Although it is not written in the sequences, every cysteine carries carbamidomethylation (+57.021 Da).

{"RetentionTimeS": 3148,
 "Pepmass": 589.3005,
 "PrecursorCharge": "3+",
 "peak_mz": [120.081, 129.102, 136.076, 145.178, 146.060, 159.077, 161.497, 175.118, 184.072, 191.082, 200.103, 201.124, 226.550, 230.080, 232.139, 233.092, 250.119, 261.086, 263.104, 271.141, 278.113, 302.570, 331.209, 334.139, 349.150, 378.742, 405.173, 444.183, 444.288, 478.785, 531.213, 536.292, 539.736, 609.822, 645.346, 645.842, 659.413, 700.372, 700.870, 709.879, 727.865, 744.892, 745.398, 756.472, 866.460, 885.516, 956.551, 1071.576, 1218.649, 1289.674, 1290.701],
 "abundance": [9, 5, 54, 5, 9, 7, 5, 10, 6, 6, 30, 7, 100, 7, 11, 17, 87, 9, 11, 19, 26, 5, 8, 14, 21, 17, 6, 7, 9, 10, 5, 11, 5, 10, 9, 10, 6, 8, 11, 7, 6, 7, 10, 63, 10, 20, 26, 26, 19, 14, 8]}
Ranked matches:
#1 NYAQAFDAEPSKLVGR 99%
PTMs: none
Chemical formula: C78H120N22O25
Monoisotopic mass: 1764.8795 Da
Explained intensity: 73%
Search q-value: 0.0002
Stretches of unproven order: N1-Y2, S11-K12
Labelled peaks: 175.118: y1; 232.139: y2; 331.209: y3; 444.288: y4; 659.413: y6; 756.472: y7; 378.742: y7²⁺; 885.516: y8; 956.551: y9; 478.785: y9²⁺; 1071.576: y10; 536.292: y10²⁺; 1218.649: y11; 609.822: y11²⁺; 1289.674: y12; 645.346: y12²⁺; 744.892: y14²⁺; 278.113: b2; 349.150: b3; 700.372: y13-H2O²⁺; 700.870: y13-NH3²⁺; 261.086: b2-NH3; 531.213: b5-NH3; 250.119: a2; 200.103: int. AQ; 263.104: int. FD; 271.141: int. AQA; 334.139: int. AFD; 405.173: int. AFDA; 120.081: immonium F; 136.076: immonium Y; 645.842: y12²⁺ 13C; 745.398: y14²⁺ 13C

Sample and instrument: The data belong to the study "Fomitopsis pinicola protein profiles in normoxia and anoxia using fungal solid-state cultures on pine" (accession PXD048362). Sampled organism(s): Fomitopsis pinicola. Digestion enzyme: trypsin. Source instrument: Orbitrap Exploris 480.